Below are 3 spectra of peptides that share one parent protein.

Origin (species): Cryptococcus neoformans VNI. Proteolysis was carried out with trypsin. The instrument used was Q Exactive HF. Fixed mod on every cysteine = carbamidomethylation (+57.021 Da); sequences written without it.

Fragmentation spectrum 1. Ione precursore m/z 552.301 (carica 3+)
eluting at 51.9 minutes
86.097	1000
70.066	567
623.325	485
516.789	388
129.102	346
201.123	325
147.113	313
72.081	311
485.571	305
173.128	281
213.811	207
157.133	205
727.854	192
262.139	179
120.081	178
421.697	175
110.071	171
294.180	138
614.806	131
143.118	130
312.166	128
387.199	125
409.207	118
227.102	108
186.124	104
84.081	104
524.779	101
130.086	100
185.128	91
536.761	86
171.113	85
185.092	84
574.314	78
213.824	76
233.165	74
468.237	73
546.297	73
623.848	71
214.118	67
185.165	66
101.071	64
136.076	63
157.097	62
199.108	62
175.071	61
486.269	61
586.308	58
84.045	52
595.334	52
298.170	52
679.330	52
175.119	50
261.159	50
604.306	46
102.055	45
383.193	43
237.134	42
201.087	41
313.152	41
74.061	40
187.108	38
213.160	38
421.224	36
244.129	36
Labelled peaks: 147.113 y1 +K, 74.061 y1++, 262.139 y2 +D, 409.207 y3 +F, 516.789 y10++, 387.199 b3 +RTE, 486.269 b4 +V, 623.325 b5 +H, 312.166 b5++, 468.237 b9++, 524.779 b10++ +I, 574.314 b11++ +V, 623.848 b12++ +V, 129.102 y1-H2O, 130.086 y1-NH3, 244.129 y2-H2O, 595.334 a5, 546.297 p-H2O+++, 157.097 internal-PS-CO, 157.133 internal-AI-CO, 185.092 internal-PS, 185.128 internal-AI, 185.165 internal-IV-CO, 213.160 internal-IV, 237.134 internal-VH, 313.152 internal-PSGA, 70.066 P immonium, 72.081 V immonium, 84.045 E-H2O immonium, 84.081 K-NH3 immonium, 86.097 L/I immonium, 102.055 E immonium, 110.071 H immonium, 120.081 F immonium
Proposed sequence: RTEVHPSGAIVVFDK
Chance of being right: 0.99
Other contenders: none found

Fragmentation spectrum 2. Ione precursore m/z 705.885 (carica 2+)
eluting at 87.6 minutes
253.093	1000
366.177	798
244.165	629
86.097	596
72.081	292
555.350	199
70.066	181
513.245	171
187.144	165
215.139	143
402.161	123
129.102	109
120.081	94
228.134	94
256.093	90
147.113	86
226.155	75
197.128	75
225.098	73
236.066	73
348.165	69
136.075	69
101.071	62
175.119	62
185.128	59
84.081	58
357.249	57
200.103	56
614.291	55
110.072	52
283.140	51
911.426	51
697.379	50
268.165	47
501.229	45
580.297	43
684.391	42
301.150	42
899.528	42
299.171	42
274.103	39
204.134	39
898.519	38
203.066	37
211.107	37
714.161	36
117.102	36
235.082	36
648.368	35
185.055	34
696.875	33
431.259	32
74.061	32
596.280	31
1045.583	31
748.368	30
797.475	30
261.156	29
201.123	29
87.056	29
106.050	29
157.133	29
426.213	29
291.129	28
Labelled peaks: 147.113 y1 +K, 244.165 y2 +P, 357.249 y3 +L, 555.350 y5 +PT, 684.391 y6 +E, 797.475 y7 +L, 898.519 y8 +T, 1045.583 y9 +F, 648.368 y11++ +HL, 253.093 b2 +DH, 366.177 b3 +L, 513.245 b4 +F, 614.291 b5 +T, 129.102 y1-H2O, 226.155 y2-H2O, 235.082 b2-H2O, 348.165 b3-H2O, 596.280 b5-H2O, 225.098 a2, 696.875 p-H2O++, 187.144 internal-TL-CO, 197.128 internal-TL-H2O, 215.139 internal-TL, 70.066 P immonium, 74.061 T immonium, 84.081 K-NH3 immonium, 86.097 L/I immonium, 110.072 H immonium, 120.081 F immonium, 697.379 p-H2O++ 13C, 899.528 y8 13C
Proposed sequence: DHLFTLEPTLPK
Chance of being right: 0.99
Other contenders: none found

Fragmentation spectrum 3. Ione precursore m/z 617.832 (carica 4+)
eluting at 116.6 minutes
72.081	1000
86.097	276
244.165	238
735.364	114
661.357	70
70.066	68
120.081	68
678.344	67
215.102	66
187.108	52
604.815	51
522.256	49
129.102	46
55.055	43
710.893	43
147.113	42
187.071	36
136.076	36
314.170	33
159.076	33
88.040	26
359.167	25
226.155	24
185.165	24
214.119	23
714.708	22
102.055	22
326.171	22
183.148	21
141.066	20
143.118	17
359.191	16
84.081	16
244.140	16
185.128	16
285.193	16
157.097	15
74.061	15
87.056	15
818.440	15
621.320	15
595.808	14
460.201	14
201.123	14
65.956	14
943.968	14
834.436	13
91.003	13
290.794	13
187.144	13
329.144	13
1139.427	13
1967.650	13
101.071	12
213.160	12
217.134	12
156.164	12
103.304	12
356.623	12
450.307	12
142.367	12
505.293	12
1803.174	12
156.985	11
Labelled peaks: 147.113 y1 +K, 74.061 y1++, 244.165 y2 +P, 359.191 y3 +D, 522.256 y4 +Y, 621.320 y5 +V, 678.344 y6 +G, 735.364 y7 +G, 834.436 y8 +V, 244.140 b2 +SR, 359.167 b3 +D, 604.815 b11++, 661.357 b12++ +I, 710.893 b13++ +V, 129.102 y1-H2O, 226.155 y2-H2O, 595.808 b11-H2O++, 157.097 internal-VG, 185.165 internal-IV-CO, 187.108 internal-VD-CO, 213.160 internal-IV, 214.119 internal-VGG, 215.102 internal-VD, 314.170 internal-VVD, 326.171 internal-LDP, 329.144 internal-DVGG, 70.066 P immonium, 72.081 V immonium, 84.081 K-NH3 immonium, 86.097 L/I immonium, 88.040 D immonium, 136.076 Y immonium
Proposed sequence: SRDPAKLDPLDIVVDVGGVYDPK
Chance of being right: 0.99
Other contenders: none found

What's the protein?
GAMM1 protein (CNAG_06946, J9VKZ1).

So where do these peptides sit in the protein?
SRDPAKLDPLDIVVDVGGVYDPK (59-81), RTEVHPSGAIVVFDK (231-245), DHLFTLEPTLPK (251-262).

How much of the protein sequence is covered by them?
50/348 residues (14%).